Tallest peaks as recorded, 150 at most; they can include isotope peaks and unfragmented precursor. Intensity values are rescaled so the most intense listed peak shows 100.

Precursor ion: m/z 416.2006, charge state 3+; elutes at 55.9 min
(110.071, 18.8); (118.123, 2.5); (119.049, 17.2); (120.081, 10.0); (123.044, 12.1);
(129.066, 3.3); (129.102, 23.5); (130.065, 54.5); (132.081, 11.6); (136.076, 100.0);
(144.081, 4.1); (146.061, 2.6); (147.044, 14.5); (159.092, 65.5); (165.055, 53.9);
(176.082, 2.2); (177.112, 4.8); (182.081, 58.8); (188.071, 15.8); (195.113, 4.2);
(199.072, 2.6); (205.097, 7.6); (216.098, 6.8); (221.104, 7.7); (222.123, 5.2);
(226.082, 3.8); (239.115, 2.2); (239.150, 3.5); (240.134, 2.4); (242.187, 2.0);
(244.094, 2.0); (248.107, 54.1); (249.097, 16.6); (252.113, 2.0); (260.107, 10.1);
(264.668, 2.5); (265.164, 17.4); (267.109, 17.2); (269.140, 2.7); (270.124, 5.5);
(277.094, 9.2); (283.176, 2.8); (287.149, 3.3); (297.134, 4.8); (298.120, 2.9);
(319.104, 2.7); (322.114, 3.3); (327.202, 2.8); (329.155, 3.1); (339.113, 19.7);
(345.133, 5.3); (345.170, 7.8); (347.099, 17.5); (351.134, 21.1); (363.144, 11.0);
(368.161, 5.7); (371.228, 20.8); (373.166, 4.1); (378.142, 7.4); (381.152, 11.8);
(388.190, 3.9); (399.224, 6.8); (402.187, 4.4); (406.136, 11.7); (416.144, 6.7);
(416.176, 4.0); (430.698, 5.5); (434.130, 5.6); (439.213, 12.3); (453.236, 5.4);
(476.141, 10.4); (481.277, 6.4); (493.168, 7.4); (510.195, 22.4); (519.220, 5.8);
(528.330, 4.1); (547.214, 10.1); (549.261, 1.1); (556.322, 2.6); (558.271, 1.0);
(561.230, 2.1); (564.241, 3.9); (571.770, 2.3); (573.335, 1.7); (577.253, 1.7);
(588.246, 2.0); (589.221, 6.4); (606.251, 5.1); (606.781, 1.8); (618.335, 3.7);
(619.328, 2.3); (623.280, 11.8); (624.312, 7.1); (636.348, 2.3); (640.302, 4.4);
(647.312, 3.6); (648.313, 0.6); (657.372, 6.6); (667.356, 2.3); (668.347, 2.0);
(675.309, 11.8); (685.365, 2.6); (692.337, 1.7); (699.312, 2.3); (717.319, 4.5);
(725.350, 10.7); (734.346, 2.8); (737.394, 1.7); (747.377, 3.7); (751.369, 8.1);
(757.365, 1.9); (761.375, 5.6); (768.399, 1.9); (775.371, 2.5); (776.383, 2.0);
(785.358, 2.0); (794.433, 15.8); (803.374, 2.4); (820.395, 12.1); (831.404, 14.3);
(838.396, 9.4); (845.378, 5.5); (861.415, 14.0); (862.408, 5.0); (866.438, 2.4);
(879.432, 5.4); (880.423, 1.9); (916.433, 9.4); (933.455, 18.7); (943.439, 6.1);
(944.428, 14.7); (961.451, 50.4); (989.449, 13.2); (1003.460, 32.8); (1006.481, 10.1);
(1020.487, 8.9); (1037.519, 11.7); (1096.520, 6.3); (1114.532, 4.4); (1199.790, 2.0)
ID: NEHELKQWY
ID confidence: firm
Matched intensity: 29%
Backbone bonds with an ion: 7 of 8
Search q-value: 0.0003
Species: Homo sapiens
Precursor neutral mass: 1245.580 Da
Order not fixed by the main ion series: N1-E2
Assigned peaks:
ion	m/z
H immonium	110.071
Y immonium	136.076
W immonium	159.092
y1	182.081
a2	216.098
b2-H2O	226.082
b2	244.094
b3-H2O	363.144
y2	368.161
int. ELK	371.228
b3	381.152
b4-NH3	493.168
b4	510.195
int. LKQW	556.322
b5-NH3	606.251
b5	623.280
y4	624.312
b6-NH3	734.346
y5	737.394
b6	751.369
b7-H2O	861.415
y6	866.438
b7	879.432
y8-H2O	1114.532

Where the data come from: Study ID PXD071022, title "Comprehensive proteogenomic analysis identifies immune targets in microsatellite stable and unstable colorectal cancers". Taxonomy: Homo sapiens. Sample details: material: primary tumor tissue (large intestine); clinical group: colorectal adenocarcinoma; extract: HLA class I peptides (W6/32 immunoprecipitation). No protease was used to prepare these peptides. Mass spectrometer: Orbitrap Ascend.